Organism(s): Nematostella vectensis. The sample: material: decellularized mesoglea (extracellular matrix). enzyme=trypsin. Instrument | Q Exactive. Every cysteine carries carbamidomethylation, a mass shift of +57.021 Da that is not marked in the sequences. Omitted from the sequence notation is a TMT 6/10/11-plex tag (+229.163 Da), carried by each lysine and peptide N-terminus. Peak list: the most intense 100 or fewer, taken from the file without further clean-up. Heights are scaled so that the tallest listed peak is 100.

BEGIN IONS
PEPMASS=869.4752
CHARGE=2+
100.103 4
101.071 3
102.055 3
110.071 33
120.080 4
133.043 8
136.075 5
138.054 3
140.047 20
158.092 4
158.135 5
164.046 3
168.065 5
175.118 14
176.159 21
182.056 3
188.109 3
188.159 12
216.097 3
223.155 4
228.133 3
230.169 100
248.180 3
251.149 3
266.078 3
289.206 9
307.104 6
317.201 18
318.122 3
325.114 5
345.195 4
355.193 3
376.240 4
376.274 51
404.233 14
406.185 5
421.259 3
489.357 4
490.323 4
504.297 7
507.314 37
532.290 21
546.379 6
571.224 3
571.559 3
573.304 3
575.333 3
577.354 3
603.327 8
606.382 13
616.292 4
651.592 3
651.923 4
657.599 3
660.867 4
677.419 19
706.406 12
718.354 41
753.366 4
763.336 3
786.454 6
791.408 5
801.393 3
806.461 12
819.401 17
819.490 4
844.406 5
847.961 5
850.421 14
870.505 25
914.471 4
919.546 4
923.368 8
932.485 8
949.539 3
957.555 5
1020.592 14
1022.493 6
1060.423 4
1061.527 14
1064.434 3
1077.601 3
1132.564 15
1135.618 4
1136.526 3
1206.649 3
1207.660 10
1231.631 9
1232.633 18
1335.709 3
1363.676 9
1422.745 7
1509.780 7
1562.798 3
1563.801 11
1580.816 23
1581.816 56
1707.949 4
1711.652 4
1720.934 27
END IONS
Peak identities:
376.274,y1 +K
507.314,y2 +M
606.382,y3 +V
677.419,y4 +A
806.461,y5 +E
919.546,y6 +L
1020.592,y7 +T
1135.618,y8 +D
1206.649,y9 +A
317.201,b1 +S
404.233,b2 +S
532.290,b3 +Q
603.327,b4 +A
718.354,b5 +D
819.401,b6 +T
932.485,b7 +L
1061.527,b8 +E
1132.564,b9 +A
1231.631,b10 +V
801.393,b6-18
914.471,b7-18
289.206,a1
376.240,a2
504.297,a3
575.333,a4
791.408,a6
101.071,imm(Q)
102.055,imm(E)
230.169,tag ion
Call: SSQADTLEAVMK (99%)
Mods: only the fixed ones; Formula: C68[13C]8H130N16[15N]2O25S; Explained intensity: 46%; Cleavages seen: 11 of 11; Source protein: RING finger protein unkempt (NEMVEDRAFT_v1g84932, A7RKQ0); Protein positions: 541-552; Species: Nematostella vectensis; Stretches of unproven order: none